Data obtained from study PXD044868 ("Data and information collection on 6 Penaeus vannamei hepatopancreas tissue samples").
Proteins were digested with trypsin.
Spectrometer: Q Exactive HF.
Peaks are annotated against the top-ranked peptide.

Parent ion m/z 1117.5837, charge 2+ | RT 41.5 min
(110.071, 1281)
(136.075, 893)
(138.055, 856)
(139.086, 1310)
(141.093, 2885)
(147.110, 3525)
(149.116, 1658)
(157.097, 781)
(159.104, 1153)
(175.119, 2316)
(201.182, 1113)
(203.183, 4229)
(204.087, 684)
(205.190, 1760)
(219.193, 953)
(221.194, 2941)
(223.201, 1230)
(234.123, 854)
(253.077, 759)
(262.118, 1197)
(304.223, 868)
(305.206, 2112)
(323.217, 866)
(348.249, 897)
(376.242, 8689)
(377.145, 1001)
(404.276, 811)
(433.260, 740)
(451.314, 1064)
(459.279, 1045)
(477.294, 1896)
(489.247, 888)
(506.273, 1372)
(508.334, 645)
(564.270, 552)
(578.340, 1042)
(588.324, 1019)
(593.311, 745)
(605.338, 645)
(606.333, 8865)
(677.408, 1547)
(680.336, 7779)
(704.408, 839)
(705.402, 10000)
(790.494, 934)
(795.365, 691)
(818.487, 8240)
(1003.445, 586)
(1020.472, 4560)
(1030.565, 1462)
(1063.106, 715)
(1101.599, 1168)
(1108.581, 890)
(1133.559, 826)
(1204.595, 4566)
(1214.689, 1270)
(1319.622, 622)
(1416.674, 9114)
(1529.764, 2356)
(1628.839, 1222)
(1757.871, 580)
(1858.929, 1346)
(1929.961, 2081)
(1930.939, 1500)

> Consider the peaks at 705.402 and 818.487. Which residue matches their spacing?
Spacing 113.085 -> leucine or isoleucine (L/I), residue mass 113.084.

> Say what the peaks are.
ion	m/z
y1	175.119
y4	506.273
y5	593.311
y6	680.336
y7	795.365
y9	1020.472
y10	1133.559
y11	1204.595
y12	1319.622
y13	1416.674
y14	1529.764
y15	1628.839
y16	1757.871
y17	1858.929
b1	376.242
b2	477.294
b3	606.333
b4	705.402
b5	818.487
b7	1030.565
b8	1101.599
b9	1214.689
y4-NH3	489.247
y9-NH3	1003.445
b2-H2O	459.279
b3-H2O	588.324
a1	348.249
a3	578.340
a5	790.494
prec-H2O 2+	1108.581
imm. Y	136.075

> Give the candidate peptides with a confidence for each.
#1 (itraq8)-ATEVLPDALPQDSSPAYR (near certain)

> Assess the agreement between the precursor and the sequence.
The m/z calculates to 1117.5839, so the error is -0.2 ppm.

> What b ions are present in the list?
b1, b2, b3, b4, b5, b7, b8 and b9.

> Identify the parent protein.
Xanthine dehydrogenase (C7M84_013571, A0A3R7NW33), residues 488 to 505.

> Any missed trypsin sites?
None present.